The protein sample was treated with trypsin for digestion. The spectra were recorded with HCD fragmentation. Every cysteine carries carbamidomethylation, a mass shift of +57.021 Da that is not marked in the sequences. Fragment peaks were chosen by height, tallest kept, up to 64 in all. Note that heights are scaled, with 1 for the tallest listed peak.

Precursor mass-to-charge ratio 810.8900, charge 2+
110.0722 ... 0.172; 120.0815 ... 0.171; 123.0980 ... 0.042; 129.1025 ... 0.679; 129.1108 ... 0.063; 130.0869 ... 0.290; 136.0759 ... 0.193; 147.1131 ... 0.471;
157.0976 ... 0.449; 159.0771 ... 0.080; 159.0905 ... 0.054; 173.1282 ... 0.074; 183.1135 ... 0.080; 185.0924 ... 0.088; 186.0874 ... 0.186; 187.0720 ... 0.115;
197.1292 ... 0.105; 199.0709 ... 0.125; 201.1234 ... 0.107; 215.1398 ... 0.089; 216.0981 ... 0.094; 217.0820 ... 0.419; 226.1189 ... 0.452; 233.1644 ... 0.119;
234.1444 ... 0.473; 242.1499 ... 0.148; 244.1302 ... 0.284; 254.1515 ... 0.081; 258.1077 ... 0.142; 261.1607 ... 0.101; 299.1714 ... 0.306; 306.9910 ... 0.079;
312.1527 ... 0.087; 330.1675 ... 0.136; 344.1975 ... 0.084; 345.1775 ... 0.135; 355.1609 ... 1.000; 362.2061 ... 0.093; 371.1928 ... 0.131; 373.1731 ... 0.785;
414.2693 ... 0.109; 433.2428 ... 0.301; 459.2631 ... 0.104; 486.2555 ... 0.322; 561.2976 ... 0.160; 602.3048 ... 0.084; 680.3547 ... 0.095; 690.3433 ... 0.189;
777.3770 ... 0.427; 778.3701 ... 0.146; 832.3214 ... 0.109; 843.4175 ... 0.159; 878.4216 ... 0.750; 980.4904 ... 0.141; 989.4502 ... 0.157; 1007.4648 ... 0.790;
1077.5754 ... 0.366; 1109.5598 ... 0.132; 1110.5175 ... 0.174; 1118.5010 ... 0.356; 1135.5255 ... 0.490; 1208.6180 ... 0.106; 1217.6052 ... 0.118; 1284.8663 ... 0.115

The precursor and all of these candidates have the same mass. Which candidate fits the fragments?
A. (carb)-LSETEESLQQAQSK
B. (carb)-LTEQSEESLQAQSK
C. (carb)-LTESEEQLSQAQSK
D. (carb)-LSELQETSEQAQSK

(carb)-LSELQETSEQAQSK, candidate D. In terms of matched b and y ions, the counts are 8 for A, 6 for B, 6 for C and 14 for D.

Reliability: very high, 99%
Fragment assignments:
355.1609: b3-H2O
1007.4648: y9
373.1731: b3
878.4216: y8
129.1025: a1
1135.5255: y10
234.1444: y2
147.1131: y1
226.1189: b2-H2O
157.0976: b1
777.3770: y7
217.0820: int SE
1118.5010: y10-NH3
486.2555: b4
433.2428: y4
130.0869: y1-NH3
244.1302: b2
690.3433: y6
561.2976: y5
989.4502: y9-H2O
242.1499: int LQ
258.1077: int QE
330.1675: int SEL
345.1775: a3
371.1928: int ELQ
199.0709: int SE-H2O
216.0981: int QS
362.2061: y3
344.1975: y3-H2O